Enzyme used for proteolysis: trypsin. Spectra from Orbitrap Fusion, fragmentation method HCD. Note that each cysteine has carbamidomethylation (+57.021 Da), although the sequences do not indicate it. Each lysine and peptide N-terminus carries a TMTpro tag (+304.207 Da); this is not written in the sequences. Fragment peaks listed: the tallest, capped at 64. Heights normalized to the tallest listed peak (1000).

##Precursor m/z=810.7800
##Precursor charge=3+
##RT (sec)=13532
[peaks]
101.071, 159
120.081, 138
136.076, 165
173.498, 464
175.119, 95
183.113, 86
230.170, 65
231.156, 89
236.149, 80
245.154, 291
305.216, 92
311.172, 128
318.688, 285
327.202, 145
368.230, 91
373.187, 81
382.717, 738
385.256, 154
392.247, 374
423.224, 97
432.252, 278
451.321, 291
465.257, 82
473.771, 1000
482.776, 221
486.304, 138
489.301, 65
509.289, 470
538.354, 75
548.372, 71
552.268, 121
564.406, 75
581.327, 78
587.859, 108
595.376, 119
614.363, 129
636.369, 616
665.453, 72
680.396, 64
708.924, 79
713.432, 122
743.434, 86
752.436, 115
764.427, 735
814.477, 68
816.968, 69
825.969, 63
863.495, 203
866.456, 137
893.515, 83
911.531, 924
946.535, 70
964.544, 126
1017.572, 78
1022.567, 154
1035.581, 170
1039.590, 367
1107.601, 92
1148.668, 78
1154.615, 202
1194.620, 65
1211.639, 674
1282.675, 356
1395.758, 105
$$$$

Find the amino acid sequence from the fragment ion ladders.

The neutral mass calculated from the precursor m/z 810.7800 and charge 3+ is 2429.318 Da.

y series, reading in from the C-terminus, initial value water plus a proton (19.018):
y1 175.119: +156.101 = R
y3 385.256: +210.137 = a gap consistent with L/I + P
y4 486.304: +101.048 = T
y5 614.363: +128.059 = Q
y6 713.432: +99.069 = V
y7 814.477: +101.045 = T
y8 911.531: +97.054 = P
y9 1039.590: +128.059 = Q
y10 1154.615: +115.025 = D
y11 1211.639: +57.024 = G
y12 1282.675: +71.036 = A
y13 1395.758: +113.083 = L/I
From the last y ion to the intact peptide (MH+): 1034.57 = unidentified residues

b ions, from the N-terminus, starting at a proton (1.007):
b1 392.247: +391.240 = S with the terminal +304.21
b2 489.301: +97.054 = P
b3 636.369: +147.068 = F
b4 764.427: +128.058 = Q
b5 863.495: +99.068 = V
b6 964.544: +101.049 = T
b7 1035.581: +71.037 = A
b8 1148.668: +113.087 = L/I

These singly charged ions give only part of the sequence: SPFQVTALAGDQPTVQT<210.137>R. L stands for leucine or isoleucine, which have the same mass.

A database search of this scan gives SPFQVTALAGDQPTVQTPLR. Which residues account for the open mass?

PL weighs 210.137, for the gap of 210.137.
Its calculated mass is 2429.324 Da, and the precursor gives 2429.318.

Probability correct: 99%
Fragment matches: 911.53 [y8], 764.43 [b4], 1211.64 [y11], 636.37 [b3], 392.25 [b1], 1039.59 [y9], 1282.68 [y12], 863.50 [b5], 1154.62 [y10], 1035.58 [b7], 101.07 [imm(Q)], 1022.57 [y9-NH3], 385.26 [y3], 486.30 [y4], 120.08 [imm(F)], 614.36 [y5], 964.54 [b6], 713.43 [y6], 1395.76 [y13], 175.12 [y1], 305.22 [whole tag], 368.23 [y3-NH3], 893.52 [y8-H2O], 373.19 [int. PFQ], 1148.67 [b8], 1017.57 [b7-H2O], 946.54 [b6-H2O], 814.48 [y7], 1194.62 [y11-NH3], 489.30 [b2]